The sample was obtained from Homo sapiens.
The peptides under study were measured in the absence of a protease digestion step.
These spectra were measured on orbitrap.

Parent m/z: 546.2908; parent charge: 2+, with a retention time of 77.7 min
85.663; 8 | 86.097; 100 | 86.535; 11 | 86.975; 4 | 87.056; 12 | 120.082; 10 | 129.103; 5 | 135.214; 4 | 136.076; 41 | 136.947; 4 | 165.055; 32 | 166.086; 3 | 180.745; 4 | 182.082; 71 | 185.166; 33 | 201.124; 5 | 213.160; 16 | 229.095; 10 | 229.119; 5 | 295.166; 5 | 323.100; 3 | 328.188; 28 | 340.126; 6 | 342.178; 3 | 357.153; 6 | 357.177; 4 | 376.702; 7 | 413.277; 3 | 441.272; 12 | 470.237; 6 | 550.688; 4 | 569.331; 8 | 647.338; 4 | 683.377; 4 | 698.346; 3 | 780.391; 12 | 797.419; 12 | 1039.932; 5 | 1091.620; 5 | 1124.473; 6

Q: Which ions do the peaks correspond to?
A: 86.097 imm(L/I), 87.056 imm(N), 136.076 imm(Y), 182.082 y1, 185.166 a2, 201.124 int. LD-CO, 213.160 b2, 229.095 int. NN, 229.119 int. LD, 295.166 y2, 328.188 b3, 342.178 int. NNL, 357.153 int. QNN, 357.177 int. DIQ, 413.277 a4, 441.272 b4, 470.237 int. IQNN, 569.331 b5, 683.377 b6, 780.391 b7-NH3, 797.419 b7

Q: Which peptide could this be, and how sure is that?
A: VLDIQNNLY 99%

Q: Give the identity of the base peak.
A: m/z 86.097 represents imm(L/I), namely the immonium ion of leucine or isoleucine.